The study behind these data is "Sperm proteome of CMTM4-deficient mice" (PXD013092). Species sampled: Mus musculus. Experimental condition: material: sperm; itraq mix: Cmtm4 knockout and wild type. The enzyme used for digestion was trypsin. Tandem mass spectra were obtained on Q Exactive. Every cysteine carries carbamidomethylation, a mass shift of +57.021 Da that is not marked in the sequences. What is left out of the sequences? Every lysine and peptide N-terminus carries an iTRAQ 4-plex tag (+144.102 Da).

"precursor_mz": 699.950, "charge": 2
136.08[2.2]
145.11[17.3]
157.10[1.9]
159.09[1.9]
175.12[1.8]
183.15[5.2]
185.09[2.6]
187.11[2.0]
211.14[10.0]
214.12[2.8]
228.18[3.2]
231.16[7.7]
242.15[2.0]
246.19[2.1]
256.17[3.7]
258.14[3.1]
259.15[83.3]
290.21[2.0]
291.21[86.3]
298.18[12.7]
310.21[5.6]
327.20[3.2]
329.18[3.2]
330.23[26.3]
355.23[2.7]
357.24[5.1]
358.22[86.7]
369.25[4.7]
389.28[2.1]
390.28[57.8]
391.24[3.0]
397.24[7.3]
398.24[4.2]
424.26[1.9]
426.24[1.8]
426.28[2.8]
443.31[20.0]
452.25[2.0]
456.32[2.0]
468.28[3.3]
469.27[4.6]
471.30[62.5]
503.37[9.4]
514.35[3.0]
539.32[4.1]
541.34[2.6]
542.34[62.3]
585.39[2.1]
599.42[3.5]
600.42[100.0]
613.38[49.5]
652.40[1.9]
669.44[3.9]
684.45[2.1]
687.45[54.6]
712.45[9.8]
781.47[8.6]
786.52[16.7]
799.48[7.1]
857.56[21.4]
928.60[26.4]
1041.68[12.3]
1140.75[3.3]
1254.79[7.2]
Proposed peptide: NVLAAVSPLVK [confident, 99%]
PTMs: only the fixed ones
Molecular formula: C59[13C]6H115N15[15N]2O16
From protein: Calicin (Ccin, Q8CDE2)
Location: 44-54
Observed mass: 1397.885 Da
Order not fixed by the main ion series: none
Peak identities:
- y1, 291.21
- y2, 390.28
- y3, 503.37
- y4, 600.42
- y5, 687.45
- y6, 786.52
- y7, 857.56
- y8, 928.60
- y9, 1041.68
- y10, 1140.75
- b1, 259.15
- b2, 358.22
- b3, 471.30
- b4, 542.34
- b5, 613.38
- b6, 712.45
- b7, 799.48
- y5-H2O, 669.44
- b7-H2O, 781.47
- a1, 231.16
- a2, 330.23
- a3, 443.31
- a4, 514.35
- a5, 585.39
- a6, 684.45
- int SP-CO, 157.10
- int PL-CO, 183.15
- int SP, 185.09
- int VS, 187.11
- int PL, 211.14
- int AAV, 242.15
- int LAA, 256.17
- int AVS, 258.14
- int SPL, 298.18
- int PLV, 310.21
- int AAVS, 329.18
- int VLAA, 355.23
- int VSPL, 397.24
- whole tag, 145.11